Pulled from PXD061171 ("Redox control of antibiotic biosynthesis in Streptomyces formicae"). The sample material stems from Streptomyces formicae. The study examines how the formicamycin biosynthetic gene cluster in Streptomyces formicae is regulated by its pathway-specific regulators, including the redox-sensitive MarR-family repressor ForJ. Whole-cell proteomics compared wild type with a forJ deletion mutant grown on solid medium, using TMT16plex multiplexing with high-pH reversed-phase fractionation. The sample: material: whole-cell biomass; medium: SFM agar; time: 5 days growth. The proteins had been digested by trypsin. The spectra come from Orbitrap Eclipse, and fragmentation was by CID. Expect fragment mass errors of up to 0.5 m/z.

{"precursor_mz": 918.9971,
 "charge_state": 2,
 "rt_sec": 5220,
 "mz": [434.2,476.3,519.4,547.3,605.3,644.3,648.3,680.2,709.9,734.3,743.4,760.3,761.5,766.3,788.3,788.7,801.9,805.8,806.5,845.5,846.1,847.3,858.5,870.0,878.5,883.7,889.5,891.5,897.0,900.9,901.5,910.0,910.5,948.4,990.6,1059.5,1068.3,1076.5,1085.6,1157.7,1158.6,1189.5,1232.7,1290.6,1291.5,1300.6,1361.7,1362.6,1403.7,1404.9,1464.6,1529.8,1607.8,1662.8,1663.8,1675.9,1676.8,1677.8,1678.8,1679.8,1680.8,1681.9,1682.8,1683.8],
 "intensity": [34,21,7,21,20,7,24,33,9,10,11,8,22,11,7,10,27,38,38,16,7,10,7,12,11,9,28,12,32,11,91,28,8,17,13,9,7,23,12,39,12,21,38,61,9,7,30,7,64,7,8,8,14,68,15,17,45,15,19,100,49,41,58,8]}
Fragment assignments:
476.3 y4
605.3 y5 +E
734.3 y6 +E
847.3 y7 +L
948.4 y8 +T
1076.5 y9 +Q
1189.5 y10 +L
1290.6 y11 +T
1403.7 y12 +I
434.2 b1 +(tmtpro)-E
547.3 b2 +I
648.3 b3 +T
761.5 b4 +L
889.5 b5 +Q
990.6 b6 +T
1232.7 b8 +LE
1361.7 b9 +E
1662.8 b12 +SVD
1059.5 y9-NH3
743.4 b4-H2O
1085.6 b7-H2O
1529.8 b11-H2O
519.4 a2
910.0 precursor-H2O 2+
1291.5 y11 M+1
1362.6 b9 M+1
1404.9 y12 M+1
1663.8 b12 M+1
Putative peptide: (tmtpro)-EITLQTLEESVDR (confidence 0.99)
Mods: a TMTpro tag on the N-terminus
Elemental formula: C72[13C]7H134N18[15N]2O29
Bonds covered: 10 of 12
Source protein: Replication-associated recombination protein A (KY5_1289c, A0A291Q480)
Observed mass: 1835.980 Da
Order not fixed by the main ion series: S10-D12